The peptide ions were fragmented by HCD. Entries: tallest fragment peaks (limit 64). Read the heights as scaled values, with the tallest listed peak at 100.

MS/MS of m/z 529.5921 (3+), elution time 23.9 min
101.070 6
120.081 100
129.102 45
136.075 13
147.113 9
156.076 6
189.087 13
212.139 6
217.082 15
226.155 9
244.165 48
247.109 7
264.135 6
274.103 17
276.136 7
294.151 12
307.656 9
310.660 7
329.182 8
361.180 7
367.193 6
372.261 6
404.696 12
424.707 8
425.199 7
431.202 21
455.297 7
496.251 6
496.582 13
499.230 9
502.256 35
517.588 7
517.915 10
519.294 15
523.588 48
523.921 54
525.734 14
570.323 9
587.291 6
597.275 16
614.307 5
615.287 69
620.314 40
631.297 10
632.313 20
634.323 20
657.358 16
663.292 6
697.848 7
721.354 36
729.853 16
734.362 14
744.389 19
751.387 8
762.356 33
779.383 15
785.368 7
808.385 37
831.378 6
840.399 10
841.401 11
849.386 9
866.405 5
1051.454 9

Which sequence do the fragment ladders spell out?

From precursor m/z 529.5921 and charge 3+, the neutral mass comes to 1585.754 Da.

The y-ion series, read from the C-terminus, with a start of 19.018 (water plus a proton):
y1 147.113: +128.095 = K
y2 244.165: +97.052 = P
y3 372.261: +128.096 = K
y4 519.294: +147.033 = M(+15.99)
y5 634.323: +115.029 = D
y6 721.354: +87.031 = S
y7 808.385: +87.031 = S
The last y ion falls 778.38 short of MH+, which corresponds to a gap, not read here

In the b series, reading runs from the N-terminus and begins at a proton (1.007):
b? 632.313: +631.306 = a gap, not read here
b? 779.383: +147.070 = F
b? 866.405: +87.022 = S

Sequence with mass gaps: (631.306 Da)FSSDM(ox)KPK.

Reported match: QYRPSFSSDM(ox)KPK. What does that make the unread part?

The gap of 631.306 is QYRPS, calculated 631.308.
Calculated mass 1585.756 Da; observed 1585.754 Da.

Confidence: very high, 99%
Peak identities:
| m/z | ion |
|---|---|
| 101.070 | a1 |
| 120.081 | F immonium |
| 129.102 | y1-H2O |
| 136.075 | Y immonium |
| 147.113 | y1 |
| 226.155 | y2-H2O |
| 244.165 | y2 |
| 264.135 | a2 |
| 276.136 | internal-M(ox)K |
| 307.656 | b5-H2O++ |
| 329.182 | y6-CH4SO++ |
| 361.180 | y6++ |
| 372.261 | y3 |
| 404.696 | y7++ |
| 424.707 | b7-H2O++ |
| 425.199 | b7-NH3++ |
| 431.202 | b3-NH3 |
| 455.297 | y4-CH4SO |
| 519.294 | y4 |
| 523.588 | precursor-H2O+++ |
| 523.921 | precursor-NH3+++ |
| 525.734 | b9-H2O++ |
| 570.323 | y5-CH4SO |
| 614.307 | b5-H2O |
| 615.287 | b5-NH3 |
| 632.313 | b5 |
| 634.323 | y5 |
| 657.358 | y6-CH4SO |
| 663.292 | b11-H2O++ |
| 721.354 | y6 |
| 729.853 | y12++ |
| 744.389 | y7-CH4SO |
| 751.387 | a6 |
| 762.356 | b6-NH3 |
| 779.383 | b6 |
| 808.385 | y7 |
| 849.386 | b7-NH3 |
| 866.405 | b7 |
| 1051.454 | b9-NH3 |